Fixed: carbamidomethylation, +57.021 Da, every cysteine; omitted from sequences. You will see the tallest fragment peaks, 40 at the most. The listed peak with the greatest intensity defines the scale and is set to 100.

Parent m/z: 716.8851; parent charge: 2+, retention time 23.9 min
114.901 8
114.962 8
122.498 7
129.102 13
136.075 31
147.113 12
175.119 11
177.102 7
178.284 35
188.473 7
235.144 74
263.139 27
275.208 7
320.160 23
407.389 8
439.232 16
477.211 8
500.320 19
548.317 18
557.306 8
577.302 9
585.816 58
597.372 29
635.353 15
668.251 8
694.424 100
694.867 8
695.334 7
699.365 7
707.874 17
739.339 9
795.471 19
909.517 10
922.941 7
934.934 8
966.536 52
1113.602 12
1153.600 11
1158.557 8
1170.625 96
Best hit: YVGFGNTPPPQKK, probability 99%
PTMs: none; Chemical formula: C67H101N17O18; Matched intensity: 81%; Backbone bonds with an ion: 11 of 12; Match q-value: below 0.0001; Protein match: ADP-ribosylation factor GTPase-activating protein 1 (ARFGAP1, Q8N6T3); Residues: 183-195; Order not fixed by the main ion series: P10-Q11
Assigned peaks:
y6: 694.424
y11: 1170.625
a2: 235.144
y11++: 585.816
y9: 966.536
imm. Y: 136.075
y5: 597.372
b2: 263.139
b3: 320.160
y7: 795.471
y4: 500.320
int PPPQK: 548.317
prec-H2O++: 707.874
y12++: 635.353
y1-H2O: 129.102
y1: 147.113
y10: 1113.602
y11-NH3: 1153.600
y8: 909.517
y11-NH3++: 577.302
b7: 739.339
y10++: 557.306
b11: 1158.557
y2: 275.208

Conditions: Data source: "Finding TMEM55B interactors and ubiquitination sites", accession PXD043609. The specimen is from Homo sapiens. Experimental condition: strain: U2OS; material: cells; genotype: overexpression of TMEM55B-GFP; extract: GFP immunoprecipitation, gel bands. Protease used: trypsin. Measured on Orbitrap Fusion Lumos (HCD).